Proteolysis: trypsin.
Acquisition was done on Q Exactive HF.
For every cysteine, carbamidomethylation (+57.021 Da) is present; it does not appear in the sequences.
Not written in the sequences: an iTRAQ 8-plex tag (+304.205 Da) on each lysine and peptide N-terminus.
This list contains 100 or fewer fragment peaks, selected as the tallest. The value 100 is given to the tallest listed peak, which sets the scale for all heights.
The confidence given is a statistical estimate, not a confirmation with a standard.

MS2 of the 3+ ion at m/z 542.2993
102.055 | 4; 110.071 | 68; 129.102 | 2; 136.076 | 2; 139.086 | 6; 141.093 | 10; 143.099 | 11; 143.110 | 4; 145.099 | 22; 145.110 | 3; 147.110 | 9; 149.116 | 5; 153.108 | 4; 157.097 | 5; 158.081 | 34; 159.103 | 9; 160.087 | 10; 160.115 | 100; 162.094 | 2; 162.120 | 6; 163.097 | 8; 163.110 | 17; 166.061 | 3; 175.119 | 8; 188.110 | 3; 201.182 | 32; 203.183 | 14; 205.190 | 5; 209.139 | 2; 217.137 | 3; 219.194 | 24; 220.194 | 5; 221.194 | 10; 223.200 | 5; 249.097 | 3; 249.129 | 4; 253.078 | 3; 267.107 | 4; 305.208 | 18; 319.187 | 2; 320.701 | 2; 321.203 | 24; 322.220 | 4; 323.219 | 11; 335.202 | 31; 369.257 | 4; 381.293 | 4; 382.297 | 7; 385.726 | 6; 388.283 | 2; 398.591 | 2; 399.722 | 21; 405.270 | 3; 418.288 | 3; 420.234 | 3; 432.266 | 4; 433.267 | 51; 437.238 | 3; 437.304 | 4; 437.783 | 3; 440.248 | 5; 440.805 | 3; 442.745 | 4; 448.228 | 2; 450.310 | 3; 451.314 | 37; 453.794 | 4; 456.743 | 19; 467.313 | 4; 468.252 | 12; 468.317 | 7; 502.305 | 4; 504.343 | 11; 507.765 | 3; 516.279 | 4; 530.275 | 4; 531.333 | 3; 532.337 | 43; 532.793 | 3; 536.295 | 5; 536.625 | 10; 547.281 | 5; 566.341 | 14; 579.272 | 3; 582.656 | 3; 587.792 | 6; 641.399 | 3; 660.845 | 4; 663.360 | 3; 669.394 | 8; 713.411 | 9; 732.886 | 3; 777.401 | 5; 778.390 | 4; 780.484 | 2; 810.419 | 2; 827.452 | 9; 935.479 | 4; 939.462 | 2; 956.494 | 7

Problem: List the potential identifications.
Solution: QVHENFDK
Match confidence: 99%

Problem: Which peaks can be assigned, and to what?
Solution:
| m/z | ion |
|---|---|
| 451.314 | y1 +K |
| 566.341 | y2 +D |
| 713.411 | y3 +F |
| 827.452 | y4 +N |
| 956.494 | y5 +E |
| 547.281 | y6^2+ +H |
| 433.267 | b1 +Q |
| 532.337 | b2 +V |
| 669.394 | b3 +H |
| 335.202 | b3^2+ |
| 399.722 | b4^2+ +E |
| 456.743 | b5^2+ +N |
| 530.275 | b6^2+ +F |
| 587.792 | b7^2+ +D |
| 810.419 | y4-17 |
| 939.462 | y5-17 |
| 448.228 | b5-17^2+ |
| 579.272 | b7-17^2+ |
| 405.270 | a1 |
| 504.343 | a2 |
| 641.399 | a3 |
| 536.295 | precursor-18^3+ |
| 536.625 | precursor-17^3+ |
| 102.055 | imm E |
| 110.071 | imm H |
| 305.208 | tag ion |

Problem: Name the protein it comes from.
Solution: Glucosidase II subunit alpha (C7M84_001073, A0A3R7PRD0), residues 385 to 392.